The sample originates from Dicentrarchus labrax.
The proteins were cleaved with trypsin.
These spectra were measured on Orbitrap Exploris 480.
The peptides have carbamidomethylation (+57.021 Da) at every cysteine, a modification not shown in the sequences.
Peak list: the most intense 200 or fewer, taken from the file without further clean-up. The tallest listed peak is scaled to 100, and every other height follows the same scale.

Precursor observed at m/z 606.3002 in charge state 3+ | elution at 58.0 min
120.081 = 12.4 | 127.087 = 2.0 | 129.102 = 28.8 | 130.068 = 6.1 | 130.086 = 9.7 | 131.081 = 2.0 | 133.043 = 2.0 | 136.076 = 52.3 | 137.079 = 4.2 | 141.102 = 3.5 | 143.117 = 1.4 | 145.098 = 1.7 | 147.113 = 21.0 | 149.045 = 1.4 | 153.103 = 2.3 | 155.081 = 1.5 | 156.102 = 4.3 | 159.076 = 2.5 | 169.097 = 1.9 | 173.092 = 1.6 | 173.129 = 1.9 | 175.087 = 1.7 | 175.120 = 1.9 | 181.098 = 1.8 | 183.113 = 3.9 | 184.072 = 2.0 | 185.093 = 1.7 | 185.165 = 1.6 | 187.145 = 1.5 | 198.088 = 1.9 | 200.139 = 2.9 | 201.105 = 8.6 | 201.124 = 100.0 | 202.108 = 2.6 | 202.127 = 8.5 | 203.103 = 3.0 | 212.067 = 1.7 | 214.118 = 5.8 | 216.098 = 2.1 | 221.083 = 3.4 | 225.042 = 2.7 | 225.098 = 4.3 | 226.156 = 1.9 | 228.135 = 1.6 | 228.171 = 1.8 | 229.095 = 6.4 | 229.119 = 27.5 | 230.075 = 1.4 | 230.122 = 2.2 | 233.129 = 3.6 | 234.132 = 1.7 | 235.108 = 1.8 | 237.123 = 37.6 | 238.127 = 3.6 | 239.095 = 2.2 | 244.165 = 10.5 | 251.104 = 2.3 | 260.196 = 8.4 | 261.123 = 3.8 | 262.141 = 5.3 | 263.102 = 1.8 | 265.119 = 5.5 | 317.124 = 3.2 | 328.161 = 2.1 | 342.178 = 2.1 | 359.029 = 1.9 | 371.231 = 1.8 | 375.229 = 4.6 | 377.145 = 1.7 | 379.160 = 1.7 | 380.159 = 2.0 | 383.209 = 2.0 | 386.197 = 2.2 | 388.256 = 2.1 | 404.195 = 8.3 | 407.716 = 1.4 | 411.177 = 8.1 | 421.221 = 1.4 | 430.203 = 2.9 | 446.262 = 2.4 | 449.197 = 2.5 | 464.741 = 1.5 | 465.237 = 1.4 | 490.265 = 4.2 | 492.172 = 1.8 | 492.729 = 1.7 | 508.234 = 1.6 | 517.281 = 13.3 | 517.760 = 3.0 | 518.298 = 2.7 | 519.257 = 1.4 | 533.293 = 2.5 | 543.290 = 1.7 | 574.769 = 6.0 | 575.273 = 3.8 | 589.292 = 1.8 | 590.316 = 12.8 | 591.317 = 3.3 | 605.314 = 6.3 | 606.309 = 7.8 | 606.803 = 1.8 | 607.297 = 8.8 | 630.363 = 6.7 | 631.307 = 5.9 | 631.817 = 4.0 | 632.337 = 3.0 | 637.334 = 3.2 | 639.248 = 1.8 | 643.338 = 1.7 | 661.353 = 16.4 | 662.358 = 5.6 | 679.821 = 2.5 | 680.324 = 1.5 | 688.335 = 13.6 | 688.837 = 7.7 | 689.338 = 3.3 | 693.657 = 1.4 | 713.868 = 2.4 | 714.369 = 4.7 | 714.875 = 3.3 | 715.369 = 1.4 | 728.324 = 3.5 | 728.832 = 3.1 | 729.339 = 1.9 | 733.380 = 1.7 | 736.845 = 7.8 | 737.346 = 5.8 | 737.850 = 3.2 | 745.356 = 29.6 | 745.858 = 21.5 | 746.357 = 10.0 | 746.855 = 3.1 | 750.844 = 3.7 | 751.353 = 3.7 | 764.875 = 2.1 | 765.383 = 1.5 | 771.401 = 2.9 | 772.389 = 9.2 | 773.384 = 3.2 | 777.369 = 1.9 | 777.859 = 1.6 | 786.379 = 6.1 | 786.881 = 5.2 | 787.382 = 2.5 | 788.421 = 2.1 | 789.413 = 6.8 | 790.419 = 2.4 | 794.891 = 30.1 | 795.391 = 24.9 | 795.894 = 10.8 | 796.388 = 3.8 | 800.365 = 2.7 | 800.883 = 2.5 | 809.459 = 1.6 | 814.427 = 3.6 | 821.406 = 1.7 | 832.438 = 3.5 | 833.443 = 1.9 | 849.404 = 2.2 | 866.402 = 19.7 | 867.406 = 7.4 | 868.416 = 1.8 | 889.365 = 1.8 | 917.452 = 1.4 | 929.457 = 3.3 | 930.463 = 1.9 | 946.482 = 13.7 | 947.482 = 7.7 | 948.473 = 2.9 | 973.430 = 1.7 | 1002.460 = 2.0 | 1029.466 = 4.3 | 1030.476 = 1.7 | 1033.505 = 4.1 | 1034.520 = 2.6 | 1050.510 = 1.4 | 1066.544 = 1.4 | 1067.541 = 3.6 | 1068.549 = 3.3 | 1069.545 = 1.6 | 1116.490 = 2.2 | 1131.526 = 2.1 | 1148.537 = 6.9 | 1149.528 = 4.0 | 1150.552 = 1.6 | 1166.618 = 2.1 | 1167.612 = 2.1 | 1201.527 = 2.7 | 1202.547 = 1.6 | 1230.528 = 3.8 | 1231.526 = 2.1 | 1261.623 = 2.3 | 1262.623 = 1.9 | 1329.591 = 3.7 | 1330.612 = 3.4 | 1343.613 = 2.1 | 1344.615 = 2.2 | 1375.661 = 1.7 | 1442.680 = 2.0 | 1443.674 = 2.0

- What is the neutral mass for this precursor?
  1815.879 Da; that is (m/z − 1.00728) times 3.

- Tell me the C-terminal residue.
  K = lysine.

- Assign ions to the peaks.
  - a_2, 201.124
- y_13²⁺, 794.891
- y_12²⁺, 745.356
- y_1-H2O, 129.102
- b_2, 229.119
- y_13²⁺ M+1, 795.391
- y_12²⁺ M+1, 745.858
- y_1, 147.113
- y_11²⁺, 688.335
- y_13²⁺ M+2, 795.894
- y_12²⁺ M+2, 746.357
- y_1-NH3, 130.086
- a_2 M+1, 202.127
- y_2, 260.196
- y_12-NH3²⁺, 736.845
- y_11²⁺ M+1, 688.837
- y_9, 1148.537
- y_13-NH3²⁺, 786.379
- y_9²⁺, 574.769
- y_10²⁺, 631.307
- y_12-NH3²⁺ M+1, 737.346
- y_13-NH3²⁺ M+1, 786.881
- b_9, 1029.466
- y_8, 1033.505
- y_9²⁺ M+1, 575.273
- y_11²⁺ M+2, 689.338
- y_12-NH3²⁺ M+2, 737.850
- y_12²⁺ M+3, 746.855
- y_6-NH3, 771.401
- y_11-NH3²⁺, 679.821
- y_13-NH3²⁺ M+2, 787.382
- y_10, 1261.623
- b_2 M+1, 230.122
- VNN internal, 328.161
- y_6, 788.421
- y_3, 388.256
- NNL internal, 342.178
- y_10 M+1, 1262.623
- y_3-NH3, 371.231
- b_9 M+1, 1030.476
- y_11, 1375.661
- y_11-NH3²⁺ M+1, 680.324

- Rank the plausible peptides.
  1. DIVNNLDNMRDEQLK | high

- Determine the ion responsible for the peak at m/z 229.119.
  m/z 229.119, ion b_2, the first 2 residues (DI), charge 1+.

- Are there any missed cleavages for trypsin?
  n = 1; after R10.

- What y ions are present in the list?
  y1, y2, y3, y6, y8, y9, y10, y11, y12 and y13.

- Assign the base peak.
  The peak at m/z 201.124 belongs to a_2, i.e. the first 2 residues (DI), charge 1+, minus CO.